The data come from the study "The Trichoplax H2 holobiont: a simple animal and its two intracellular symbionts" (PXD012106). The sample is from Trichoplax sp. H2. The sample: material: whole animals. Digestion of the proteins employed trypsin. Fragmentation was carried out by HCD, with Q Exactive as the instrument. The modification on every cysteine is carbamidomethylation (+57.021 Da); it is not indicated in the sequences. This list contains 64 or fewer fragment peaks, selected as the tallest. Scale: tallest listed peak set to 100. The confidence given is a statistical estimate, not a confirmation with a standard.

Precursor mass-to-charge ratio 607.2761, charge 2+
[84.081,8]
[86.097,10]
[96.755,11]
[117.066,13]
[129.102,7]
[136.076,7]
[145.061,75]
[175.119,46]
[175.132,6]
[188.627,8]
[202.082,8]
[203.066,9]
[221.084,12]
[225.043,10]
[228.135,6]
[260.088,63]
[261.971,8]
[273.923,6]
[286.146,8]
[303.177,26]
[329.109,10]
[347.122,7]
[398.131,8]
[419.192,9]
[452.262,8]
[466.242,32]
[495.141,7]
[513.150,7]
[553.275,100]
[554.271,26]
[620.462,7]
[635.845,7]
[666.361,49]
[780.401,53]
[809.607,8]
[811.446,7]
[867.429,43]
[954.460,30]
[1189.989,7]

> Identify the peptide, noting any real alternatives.
1. SGDSSNLSYQR [secure, 99%]

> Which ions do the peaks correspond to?
86.097 immonium L/I
117.066 a2
136.076 immonium Y
145.061 b2
175.119 y1
202.082 int(SN)
203.066 int(DS)
228.135 int(NL)
260.088 b3
303.177 y2
329.109 b4-H2O
347.122 b4
466.242 y3
553.275 y4
666.361 y5
780.401 y6
867.429 y7
954.460 y8

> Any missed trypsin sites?
Missed sites: 0.